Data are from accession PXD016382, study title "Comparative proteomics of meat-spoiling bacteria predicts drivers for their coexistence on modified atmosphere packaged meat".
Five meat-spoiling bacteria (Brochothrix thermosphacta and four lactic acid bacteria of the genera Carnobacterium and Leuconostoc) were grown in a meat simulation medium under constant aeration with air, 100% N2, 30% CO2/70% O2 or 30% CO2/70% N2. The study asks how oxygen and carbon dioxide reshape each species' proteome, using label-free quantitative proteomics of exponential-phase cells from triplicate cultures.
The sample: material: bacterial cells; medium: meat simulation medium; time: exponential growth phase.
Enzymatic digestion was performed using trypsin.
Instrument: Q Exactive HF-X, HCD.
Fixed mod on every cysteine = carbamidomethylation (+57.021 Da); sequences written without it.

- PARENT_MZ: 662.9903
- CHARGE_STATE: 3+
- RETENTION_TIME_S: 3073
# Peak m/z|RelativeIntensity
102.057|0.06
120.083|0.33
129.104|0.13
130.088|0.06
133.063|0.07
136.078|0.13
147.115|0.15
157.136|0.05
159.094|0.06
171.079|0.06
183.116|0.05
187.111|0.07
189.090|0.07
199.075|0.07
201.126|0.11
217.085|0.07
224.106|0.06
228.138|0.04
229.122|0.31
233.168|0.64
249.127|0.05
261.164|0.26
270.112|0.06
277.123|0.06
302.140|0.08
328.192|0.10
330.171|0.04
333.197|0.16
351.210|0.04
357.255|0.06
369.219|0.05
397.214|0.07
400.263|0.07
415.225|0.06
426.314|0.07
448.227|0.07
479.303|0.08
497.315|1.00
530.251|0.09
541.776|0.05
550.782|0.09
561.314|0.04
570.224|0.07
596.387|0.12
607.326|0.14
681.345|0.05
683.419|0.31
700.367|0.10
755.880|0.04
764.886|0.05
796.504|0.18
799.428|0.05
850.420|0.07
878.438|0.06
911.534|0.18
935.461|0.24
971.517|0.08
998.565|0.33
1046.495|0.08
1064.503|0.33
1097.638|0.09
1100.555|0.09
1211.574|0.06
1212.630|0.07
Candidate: ESAGNEWLEATHSMSPLK
Confidence in the match: 0.99
Other candidates: -
Mods: none | Calculated mass: 1985.9153 Da | Mass error: +17.0 ppm | Measured neutral mass: 1985.949 Da
Assigned peaks:
147.115 → y1+
357.255 → y3+
799.428 → y7+
971.517 → y9+
1100.555 → y10+
550.782 → y10++
607.326 → y11++
700.367 → y12++
764.886 → y13++
850.420 → y15++
217.085 → b2+
129.104 → y1-H2O+
130.088 → y1-NH3+
541.776 → y10-H2O++
755.880 → y13-H2O++
199.075 → b2-H2O+
270.112 → b3-H2O+
570.224 → b6-H2O+
102.057 → a1+
189.090 → a2+
159.094 → Imm-W
Further peaks fit a co-eluting peptide: LDVSDLSVPPGVK, 2+, precursor 663.38. Ions: b2+ 229.122, b3+ 328.192, y4+ 400.263, b4+ 415.225, y5+ 497.315, b5+ 530.251, y6+ 596.387, y7+ 683.419, y8+ 796.504, y9+ 911.534, y10+ 998.565, y11+ 1097.638